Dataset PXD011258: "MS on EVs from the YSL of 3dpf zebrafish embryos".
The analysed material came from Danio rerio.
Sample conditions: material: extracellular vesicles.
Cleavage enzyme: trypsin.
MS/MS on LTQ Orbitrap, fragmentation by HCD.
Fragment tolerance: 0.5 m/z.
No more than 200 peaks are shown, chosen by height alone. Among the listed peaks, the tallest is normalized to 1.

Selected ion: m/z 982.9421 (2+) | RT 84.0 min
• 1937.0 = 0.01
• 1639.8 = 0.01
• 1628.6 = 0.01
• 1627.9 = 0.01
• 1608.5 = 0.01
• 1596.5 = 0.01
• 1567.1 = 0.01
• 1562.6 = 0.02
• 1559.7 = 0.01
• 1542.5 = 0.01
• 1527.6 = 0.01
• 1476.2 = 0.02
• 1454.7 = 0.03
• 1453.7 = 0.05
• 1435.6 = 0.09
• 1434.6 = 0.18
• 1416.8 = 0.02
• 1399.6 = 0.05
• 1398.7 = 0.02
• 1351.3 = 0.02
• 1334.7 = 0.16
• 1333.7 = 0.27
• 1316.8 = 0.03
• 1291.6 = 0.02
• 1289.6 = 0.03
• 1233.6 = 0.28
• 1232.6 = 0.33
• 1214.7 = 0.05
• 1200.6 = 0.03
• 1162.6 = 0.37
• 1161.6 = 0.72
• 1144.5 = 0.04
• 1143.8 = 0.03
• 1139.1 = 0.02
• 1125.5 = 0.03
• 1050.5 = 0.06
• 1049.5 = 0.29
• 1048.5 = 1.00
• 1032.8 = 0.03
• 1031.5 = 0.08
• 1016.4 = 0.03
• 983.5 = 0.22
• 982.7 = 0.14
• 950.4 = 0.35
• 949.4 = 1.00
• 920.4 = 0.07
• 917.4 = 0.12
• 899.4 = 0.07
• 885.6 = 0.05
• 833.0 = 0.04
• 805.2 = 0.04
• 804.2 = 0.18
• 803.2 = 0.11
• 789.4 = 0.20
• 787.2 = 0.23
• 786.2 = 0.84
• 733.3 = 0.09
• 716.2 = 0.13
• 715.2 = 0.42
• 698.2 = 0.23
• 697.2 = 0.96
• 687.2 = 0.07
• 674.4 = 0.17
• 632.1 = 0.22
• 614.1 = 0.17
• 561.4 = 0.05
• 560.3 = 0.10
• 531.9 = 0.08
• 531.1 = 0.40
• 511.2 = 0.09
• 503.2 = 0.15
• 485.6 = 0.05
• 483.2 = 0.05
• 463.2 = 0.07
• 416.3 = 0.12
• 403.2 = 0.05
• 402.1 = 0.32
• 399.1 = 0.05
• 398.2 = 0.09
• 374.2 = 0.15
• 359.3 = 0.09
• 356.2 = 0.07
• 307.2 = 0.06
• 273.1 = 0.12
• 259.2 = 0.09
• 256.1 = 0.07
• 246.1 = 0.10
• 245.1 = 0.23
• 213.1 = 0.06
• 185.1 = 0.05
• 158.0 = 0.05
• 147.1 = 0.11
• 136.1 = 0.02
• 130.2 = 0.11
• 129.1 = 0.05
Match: (+26.02)-MDEEIAALVVDNGSGMC(+57.02)K
Reliability: fairly confident
Modified residues: an acetaldehyde adduct on the N-terminus and carbamidomethylation on C17
Matched intensity: 36%
Bond coverage: 10 of 17
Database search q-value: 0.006
Order not shown by the fragments: I5-A6, V9-G15
Peaks accounted for:
697.2 → b(6)-H2O
786.2 → b(7)
715.2 → b(6)
531.1 → b(4)
402.1 → b(3)
698.2 → b(6)-H2O isotope
787.2 → b(7) isotope
245.1 → a(2)
1434.6 → y(14)
503.2 → a(4)
374.2 → a(3)
716.2 → b(6) isotope
273.1 → b(2)
147.1 → y(1)
1435.6 → y(14) isotope
687.2 → a(6)
899.4 → b(8)
307.2 → y(2)
129.1 → y(1)-H2O
1453.7 → b(14)-NH3
403.2 → b(3) isotope
158.0 → b(1)
1454.7 → b(14)-NH3 isotope
1527.6 → b(15)